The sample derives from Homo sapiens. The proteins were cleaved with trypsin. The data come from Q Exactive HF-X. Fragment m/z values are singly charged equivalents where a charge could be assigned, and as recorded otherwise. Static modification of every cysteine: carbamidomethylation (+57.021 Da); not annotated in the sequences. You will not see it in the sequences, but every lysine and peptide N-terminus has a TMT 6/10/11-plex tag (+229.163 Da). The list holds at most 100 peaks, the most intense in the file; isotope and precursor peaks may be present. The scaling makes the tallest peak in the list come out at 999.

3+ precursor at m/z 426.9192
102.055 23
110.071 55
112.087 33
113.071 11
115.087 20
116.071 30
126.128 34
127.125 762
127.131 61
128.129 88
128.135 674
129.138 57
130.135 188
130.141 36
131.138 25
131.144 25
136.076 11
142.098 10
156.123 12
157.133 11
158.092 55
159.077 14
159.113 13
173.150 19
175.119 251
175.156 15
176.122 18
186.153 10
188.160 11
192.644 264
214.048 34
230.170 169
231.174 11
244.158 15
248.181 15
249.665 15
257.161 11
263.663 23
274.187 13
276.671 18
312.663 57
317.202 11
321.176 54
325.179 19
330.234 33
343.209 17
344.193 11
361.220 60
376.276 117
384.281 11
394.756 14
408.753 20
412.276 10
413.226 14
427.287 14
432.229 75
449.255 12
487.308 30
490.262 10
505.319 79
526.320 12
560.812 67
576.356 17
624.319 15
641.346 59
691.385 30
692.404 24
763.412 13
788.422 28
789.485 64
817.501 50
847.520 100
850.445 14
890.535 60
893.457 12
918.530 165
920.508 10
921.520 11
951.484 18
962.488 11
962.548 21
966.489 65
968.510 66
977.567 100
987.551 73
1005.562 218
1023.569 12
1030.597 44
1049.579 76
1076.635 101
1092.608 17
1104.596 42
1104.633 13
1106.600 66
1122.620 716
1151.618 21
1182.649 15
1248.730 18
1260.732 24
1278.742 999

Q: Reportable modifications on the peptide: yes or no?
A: Nope.

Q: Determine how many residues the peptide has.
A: 7 residues long.

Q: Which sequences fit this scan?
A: {"SDKESVR": "near certain, 99%"}

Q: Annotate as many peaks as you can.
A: 102.055 -> imm(E), 112.087 -> imm(R-NH3), 126.128 -> tag reporter, 127.125 -> tag reporter, 127.131 -> tag reporter, 128.129 -> tag reporter, 128.135 -> tag reporter, 129.138 -> tag reporter, 130.135 -> tag reporter, 130.141 -> tag reporter, 131.138 -> tag reporter, 131.144 -> tag reporter, 158.092 -> y1-NH3, 175.119 -> y1, 176.122 -> y1 13C, 230.170 -> tag ion, 231.174 -> tag ion 13C, 257.161 -> y2-NH3, 274.187 -> y2, 317.202 -> b1, 343.209 -> y3-H2O, 344.193 -> y3-NH3, 361.220 -> y3, 432.229 -> b2, 490.262 -> y4, 789.485 -> b3, 847.520 -> y5, 890.535 -> a4, 918.530 -> b4, 962.548 -> y6, 977.567 -> a5, 987.551 -> b5-H2O, 1005.562 -> b5, 1076.635 -> a6, 1104.633 -> b6, 1278.742 -> parent

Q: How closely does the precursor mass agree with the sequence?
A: By calculation the m/z is 426.9188, which means an error of +1.0 ppm.

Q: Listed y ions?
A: y1, y2, y3, y4, y5 and y6.